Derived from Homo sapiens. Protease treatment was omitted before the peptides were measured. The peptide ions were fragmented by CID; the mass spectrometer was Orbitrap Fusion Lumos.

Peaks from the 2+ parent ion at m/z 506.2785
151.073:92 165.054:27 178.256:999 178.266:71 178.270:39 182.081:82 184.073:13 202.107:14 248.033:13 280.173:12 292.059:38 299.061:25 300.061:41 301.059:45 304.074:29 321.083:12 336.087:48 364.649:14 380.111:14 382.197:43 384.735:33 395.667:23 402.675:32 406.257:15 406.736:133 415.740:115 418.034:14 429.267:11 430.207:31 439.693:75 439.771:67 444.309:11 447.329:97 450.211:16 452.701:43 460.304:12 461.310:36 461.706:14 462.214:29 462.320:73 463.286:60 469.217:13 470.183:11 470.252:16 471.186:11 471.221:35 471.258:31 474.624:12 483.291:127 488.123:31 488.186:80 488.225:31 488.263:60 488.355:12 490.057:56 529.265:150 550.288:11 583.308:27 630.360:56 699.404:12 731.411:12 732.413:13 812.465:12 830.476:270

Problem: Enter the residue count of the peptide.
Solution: Residue count: 9.

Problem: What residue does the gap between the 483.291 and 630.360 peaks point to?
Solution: gap=147.069; residue=phenylalanine (F); residue mass=147.068

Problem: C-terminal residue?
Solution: Y = tyrosine.

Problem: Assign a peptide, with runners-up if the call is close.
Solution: QAVAIFTVY (very high)

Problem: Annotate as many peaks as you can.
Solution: b8 830.476, y4 529.265, b5 483.291, y1 182.081, b6 630.360, y3 382.197, b7 731.411

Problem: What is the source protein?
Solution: Protein unc-93 homolog B1 (UNC93B1, Q9H1C4), residues 478 to 486.